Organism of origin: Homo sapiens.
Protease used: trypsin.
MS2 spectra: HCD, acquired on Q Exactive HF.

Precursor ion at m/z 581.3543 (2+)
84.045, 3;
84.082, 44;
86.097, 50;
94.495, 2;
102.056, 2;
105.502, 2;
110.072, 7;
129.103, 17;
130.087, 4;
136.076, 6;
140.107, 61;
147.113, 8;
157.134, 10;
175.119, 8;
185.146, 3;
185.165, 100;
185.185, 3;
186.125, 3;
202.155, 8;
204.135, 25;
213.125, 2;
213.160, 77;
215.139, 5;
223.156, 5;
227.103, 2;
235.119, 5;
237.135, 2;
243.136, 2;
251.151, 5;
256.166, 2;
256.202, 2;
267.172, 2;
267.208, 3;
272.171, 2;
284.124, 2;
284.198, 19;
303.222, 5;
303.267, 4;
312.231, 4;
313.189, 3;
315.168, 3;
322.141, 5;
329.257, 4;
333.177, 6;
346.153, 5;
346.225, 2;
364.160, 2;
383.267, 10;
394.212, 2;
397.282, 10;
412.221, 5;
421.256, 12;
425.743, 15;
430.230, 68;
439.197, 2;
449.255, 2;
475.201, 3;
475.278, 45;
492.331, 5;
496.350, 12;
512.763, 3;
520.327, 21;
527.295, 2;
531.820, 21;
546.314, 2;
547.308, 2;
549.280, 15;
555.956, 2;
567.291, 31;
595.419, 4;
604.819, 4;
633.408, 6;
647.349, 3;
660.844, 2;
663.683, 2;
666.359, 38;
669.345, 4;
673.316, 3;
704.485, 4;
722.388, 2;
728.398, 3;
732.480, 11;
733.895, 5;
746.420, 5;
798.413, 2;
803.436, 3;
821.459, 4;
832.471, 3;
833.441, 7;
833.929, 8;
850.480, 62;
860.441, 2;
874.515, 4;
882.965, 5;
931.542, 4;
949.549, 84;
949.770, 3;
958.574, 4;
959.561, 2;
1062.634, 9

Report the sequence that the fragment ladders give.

Precursor (2+) at m/z 581.3543: neutral mass 1160.694 Da.

With water plus a proton (19.018) as the starting point, the y ladder from the C-terminus reads:
y1 147.113: +128.095 = K
y2 204.135: +57.022 = G
y3 333.177: +129.042 = E
y4 430.230: +97.053 = P
y5 567.291: +137.061 = H
y6 666.359: +99.068 = V
y? 850.480: +184.121 = a gap that may be A + L/I (this step gives no order)
y? 949.549: +99.069 = V
y? 1062.634: +113.085 = L/I
Interval from the last y ion to the full peptide (MH+): 99.07 = V

b series, N-terminal end first, starting from the mass of a proton (1.007):
b2 213.160: +212.153 = a gap that may be L/I + V (this step gives no order)
b3 312.231: +99.071 = V
b? 496.350: +184.119 = a gap that may be A + L/I (this step gives no order)
b? 595.419: +99.069 = V
b? 732.480: +137.061 = H
b? 958.574: +226.094 = a gap that may be E + P (this step gives no order)
(MH+ - H2O) less the final b ion: 185.12 = a gap that may be G + K (this step gives no order)

Partial sequence: VLV[184.119 Da]VHPEGK. Any L could be I.

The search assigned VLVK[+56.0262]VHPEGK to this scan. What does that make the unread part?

184.119 Da is K[+56.0262], whose residues add up to 184.121.
Whole peptide: calculated 1160.692 Da, measured 1160.694.

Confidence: probable
Peak identities:
* 84.05 = immonium E-H2O
* 84.08 = immonium K-NH3
* 86.10 = immonium L/I
* 102.06 = immonium E
* 110.07 = immonium H
* 129.10 = y1-H2O
* 130.09 = y1-NH3
* 147.11 = y1
* 185.17 = a2
* 186.13 = y2-H2O
* 204.14 = y2
* 213.16 = b2
* 227.10 = internal-PE
* 235.12 = internal-HP
* 237.14 = internal-VH
* 256.20 = internal-VK[+56.0262]-CO
* 284.12 = internal-PEG
* 284.20 = internal-VK[+56.0262]
* 312.23 = b3
* 315.17 = y3-H2O
* 333.18 = y3
* 346.15 = internal-HPE-H2O
* 364.16 = internal-HPE
* 383.27 = internal-VK[+56.0262]V
* 397.28 = internal-LVK[+56.0262]
* 412.22 = y4-H2O
* 421.26 = internal-K[+56.0262]VH
* 425.74 = y7^2+
* 430.23 = y4
* 475.28 = y8^2+
* 496.35 = b4
* 520.33 = internal-VK[+56.0262]VH
* 531.82 = y9^2+
* 549.28 = y5-H2O
* 567.29 = y5
* 595.42 = b5
* 666.36 = y6
* 704.49 = a6
* 732.48 = b6
* 832.47 = y7-H2O
* 850.48 = y7
* 931.54 = y8-H2O
* 949.55 = y8
* 958.57 = b8
* 1062.63 = y9